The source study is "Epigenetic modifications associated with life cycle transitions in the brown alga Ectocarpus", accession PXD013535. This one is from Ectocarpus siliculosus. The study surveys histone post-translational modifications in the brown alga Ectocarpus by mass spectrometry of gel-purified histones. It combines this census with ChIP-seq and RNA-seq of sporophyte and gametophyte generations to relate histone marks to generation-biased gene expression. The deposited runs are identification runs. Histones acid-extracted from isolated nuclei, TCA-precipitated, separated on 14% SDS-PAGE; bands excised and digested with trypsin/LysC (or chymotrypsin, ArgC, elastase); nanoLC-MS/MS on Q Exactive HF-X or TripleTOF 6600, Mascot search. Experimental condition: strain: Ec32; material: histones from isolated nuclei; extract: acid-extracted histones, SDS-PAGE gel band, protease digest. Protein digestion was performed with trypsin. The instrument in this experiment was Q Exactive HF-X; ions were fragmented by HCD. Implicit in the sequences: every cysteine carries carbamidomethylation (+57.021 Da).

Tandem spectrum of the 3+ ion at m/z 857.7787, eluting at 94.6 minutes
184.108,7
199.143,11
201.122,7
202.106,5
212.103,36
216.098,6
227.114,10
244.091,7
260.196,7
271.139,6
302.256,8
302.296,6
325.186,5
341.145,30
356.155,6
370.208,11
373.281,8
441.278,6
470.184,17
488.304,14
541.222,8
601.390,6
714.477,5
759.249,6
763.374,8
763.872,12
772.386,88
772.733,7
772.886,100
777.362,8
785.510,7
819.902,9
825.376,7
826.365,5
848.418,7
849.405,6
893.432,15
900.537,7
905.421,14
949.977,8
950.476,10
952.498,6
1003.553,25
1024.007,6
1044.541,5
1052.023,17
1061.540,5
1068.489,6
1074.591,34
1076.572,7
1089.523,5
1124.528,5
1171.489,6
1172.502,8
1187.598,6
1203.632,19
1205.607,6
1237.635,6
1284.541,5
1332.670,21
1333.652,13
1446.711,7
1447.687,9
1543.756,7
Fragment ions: 199.143 is b2, 227.114 is y2, 356.155 is y3, 370.208 is b4, 819.902 is y15 2+, 893.432 is y16 2+, 949.977 is y17 2+, 950.476 is y17 2+ 13C, 952.498 is y8, 1052.023 is y19 2+, 1187.598 is b12-H2O, 1205.607 is b12, 1237.635 is y11
Peptide call: VVGNVGFIFTNGELGDIRDVIEAH
Estimated confidence: probable
Competing matches: none
Modified residues: none
Monoisotopic mass: 2570.3129 Da
Precursor mass error: +0.5 ppm
Source protein: 60S acidic ribosomal protein P0 (Esi_0052_0041, D8LP25)
Position in protein: 45-68
Specificity: one end was not made by the enzyme
Order not fixed by the main ion series: G3-N4, G6-F7, T10-G12, L14-D16, I17-I21, A23-H24